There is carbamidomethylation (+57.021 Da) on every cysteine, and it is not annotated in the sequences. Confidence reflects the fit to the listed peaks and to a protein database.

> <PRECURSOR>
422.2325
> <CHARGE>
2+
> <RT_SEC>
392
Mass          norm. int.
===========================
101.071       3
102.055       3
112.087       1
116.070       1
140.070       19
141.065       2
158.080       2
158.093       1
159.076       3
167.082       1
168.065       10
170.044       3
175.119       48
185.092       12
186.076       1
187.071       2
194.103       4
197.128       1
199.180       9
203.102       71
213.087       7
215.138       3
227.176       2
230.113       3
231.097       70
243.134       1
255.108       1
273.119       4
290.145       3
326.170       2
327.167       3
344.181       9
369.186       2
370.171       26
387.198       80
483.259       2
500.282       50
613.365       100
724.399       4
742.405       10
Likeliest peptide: TEIIPDR
Certainty: confident, 99%
Competing matches: n/a
Mods: none | Chemical formula: C36H62N10O13 | Mass error: +0.8 ppm | Backbone bonds with an ion: 6 of 6 | Order taken from the database: none
Identified fragments:
| m/z | ion |
|---|---|
| 102.055 | immonium E |
| 112.087 | immonium R-NH3 |
| 158.093 | y1-NH3 |
| 175.119 | y1 |
| 199.180 | int. II-CO |
| 203.102 | a2 |
| 213.087 | b2-H2O |
| 215.138 | int. EI-CO |
| 227.176 | int. II |
| 231.097 | b2 |
| 243.134 | int. EI |
| 273.119 | y2-NH3 |
| 290.145 | y2 |
| 326.170 | b3-H2O |
| 344.181 | b3 |
| 369.186 | y3-H2O |
| 370.171 | y3-NH3 |
| 387.198 | y3 |
| 483.259 | y4-NH3 |
| 500.282 | y4 |
| 613.365 | y5 |
| 724.399 | y6-H2O |
| 742.405 | y6 |

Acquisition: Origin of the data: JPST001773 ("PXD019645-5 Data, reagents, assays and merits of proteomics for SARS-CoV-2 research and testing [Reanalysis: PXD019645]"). Enzyme: trypsin. Analysis was carried out on Orbitrap Fusion Lumos.